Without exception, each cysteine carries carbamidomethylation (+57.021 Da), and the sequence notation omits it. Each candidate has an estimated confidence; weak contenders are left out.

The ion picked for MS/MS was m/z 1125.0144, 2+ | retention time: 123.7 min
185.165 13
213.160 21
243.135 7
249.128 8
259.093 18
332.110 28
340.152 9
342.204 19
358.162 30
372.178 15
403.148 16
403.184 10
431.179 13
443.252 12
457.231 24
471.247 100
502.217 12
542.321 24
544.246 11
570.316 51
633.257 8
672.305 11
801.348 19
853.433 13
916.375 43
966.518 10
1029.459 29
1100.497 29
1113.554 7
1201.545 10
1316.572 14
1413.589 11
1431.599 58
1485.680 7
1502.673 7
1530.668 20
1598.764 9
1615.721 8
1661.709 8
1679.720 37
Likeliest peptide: VIEEVPGELM[Oxidation]QEDLATDDVM (0.99)
PTMs: oxidation on M10
Molecular formula: C94H153N21O38S2
Precursor error: +0.7 ppm
Cleavages seen: 10 of 19
Measured neutral mass: 2248.014 Da
Identified fragments: [(249.128, "y2"), (1679.720, "y15"), (213.160, "b2"), (342.204, "b3"), (471.247, "b4"), (570.316, "b5"), (853.433, "b8"), (966.518, "b9"), (1113.554, "b10"), (1485.680, "b13"), (1598.764, "b14"), (633.257, "y6-H2O"), (1615.721, "y15-CH4SO"), (1661.709, "y15-H2O"), (185.165, "a2"), (443.252, "a4"), (542.321, "a5"), (332.110, "internal TDD"), (340.152, "internal EEV-H2O"), (358.162, "internal EEV"), (372.178, "internal IEE"), (403.148, "internal ATDD"), (431.179, "internal TDDV"), (544.246, "internal PGELM[Oxidation]"), (672.305, "internal PGELM[Oxidation]Q")]

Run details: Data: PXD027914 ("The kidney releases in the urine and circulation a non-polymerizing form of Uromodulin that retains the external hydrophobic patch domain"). Source species: Homo sapiens. The sample: method: Orbitrap Fusion Lumos, chymotrypsin digest, EThcD. The proteins underwent chymotrypsin digestion. Acquired with HCD fragmentation.